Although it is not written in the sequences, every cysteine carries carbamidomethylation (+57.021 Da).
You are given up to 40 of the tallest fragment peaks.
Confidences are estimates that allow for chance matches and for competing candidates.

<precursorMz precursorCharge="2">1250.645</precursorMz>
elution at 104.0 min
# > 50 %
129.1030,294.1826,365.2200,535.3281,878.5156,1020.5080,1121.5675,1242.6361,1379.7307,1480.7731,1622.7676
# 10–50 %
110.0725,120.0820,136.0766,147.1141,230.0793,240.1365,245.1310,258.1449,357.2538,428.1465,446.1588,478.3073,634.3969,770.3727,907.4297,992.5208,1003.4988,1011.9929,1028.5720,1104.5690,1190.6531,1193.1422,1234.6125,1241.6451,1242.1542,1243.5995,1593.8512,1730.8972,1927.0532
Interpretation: DNSEKPVHLTPSTSEPFVGLAFK 99%
PTMs: none
Chemical formula: C113H174N28O36
Cleavages seen: 15 of 22
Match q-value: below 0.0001
Protein: Elongation factor G, mitochondrial (MEF1, Q5AL45)
Measured neutral mass: 2499.275 Da
Identified fragments: 110.0725 imm(H); 120.0820 imm(F); 129.1030 y(1)-H2O; 147.1141 y(1); 230.0793 b(2); 240.1365 internal EK-H2O; 245.1310 internal PF; 258.1449 internal EK; 294.1826 y(2); 365.2200 y(3); 428.1465 b(4)-H2O; 446.1588 b(4); 478.3073 y(4); 535.3281 y(5); 634.3969 y(6); 770.3727 b(7); 878.5156 y(8); 907.4297 b(8); 992.5208 a(9); 1003.4988 b(9)-NH3; 1011.9929 b(19)++; 1020.5080 b(9); 1121.5675 b(10); 1193.1422 y(22)++; 1241.6451 precursor-H2O++; 1242.1542 precursor-NH3++; 1379.7307 y(13); 1480.7731 y(14); 1593.8512 y(15); 1622.7676 b(15); 1730.8972 y(16); 1927.0532 y(18)

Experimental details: The sample derives from Candida albicans. Proteins were proteolysed with trypsin. For these measurements the instrument was LTQ Orbitrap Elite and fragmentation was done by HCD.